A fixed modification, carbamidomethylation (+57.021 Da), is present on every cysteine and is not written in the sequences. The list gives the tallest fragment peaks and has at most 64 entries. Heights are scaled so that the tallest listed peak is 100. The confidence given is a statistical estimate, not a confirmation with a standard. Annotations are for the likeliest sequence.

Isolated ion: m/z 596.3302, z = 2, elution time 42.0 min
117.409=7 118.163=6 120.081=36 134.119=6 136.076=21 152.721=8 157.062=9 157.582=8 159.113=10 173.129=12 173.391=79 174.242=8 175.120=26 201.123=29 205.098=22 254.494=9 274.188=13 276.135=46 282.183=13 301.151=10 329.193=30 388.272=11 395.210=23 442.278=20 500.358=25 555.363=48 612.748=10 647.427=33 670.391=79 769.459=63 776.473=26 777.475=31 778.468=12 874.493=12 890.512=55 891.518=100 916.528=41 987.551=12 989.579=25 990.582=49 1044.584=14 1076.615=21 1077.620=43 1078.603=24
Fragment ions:
| m/z | ion |
|---|---|
| 120.081 | imm F |
| 175.120 | y1+ |
| 205.098 | b2+ |
| 276.135 | b3+ |
| 329.193 | y3+ |
| 442.278 | y4+ |
| 555.363 | y5+ |
| 670.391 | y6+ |
| 769.459 | y7+ |
| 916.528 | y8+ |
| 1044.584 | y10+ |
Proposed sequence: FGAFVN[+0.9840]ILPGR, firm
Elemental formula: C57H86N14O14
Explained intensity: 36%
Backbone bonds with an ion: 9 of 10
Organism: Ferrimicrobium acidiphilum
Observed mass: 1190.646 Da

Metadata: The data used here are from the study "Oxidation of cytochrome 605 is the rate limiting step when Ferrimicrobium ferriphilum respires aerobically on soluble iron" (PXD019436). The sample is from Ferrimicrobium acidiphilum DSM 19497. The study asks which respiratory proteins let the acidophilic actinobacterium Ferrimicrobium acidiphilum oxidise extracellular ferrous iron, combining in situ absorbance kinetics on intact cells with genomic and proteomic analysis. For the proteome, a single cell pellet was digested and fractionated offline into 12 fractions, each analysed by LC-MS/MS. Proteolysis was carried out with trypsin. The peptide ions were fragmented by HCD; the mass spectrometer was Orbitrap Fusion.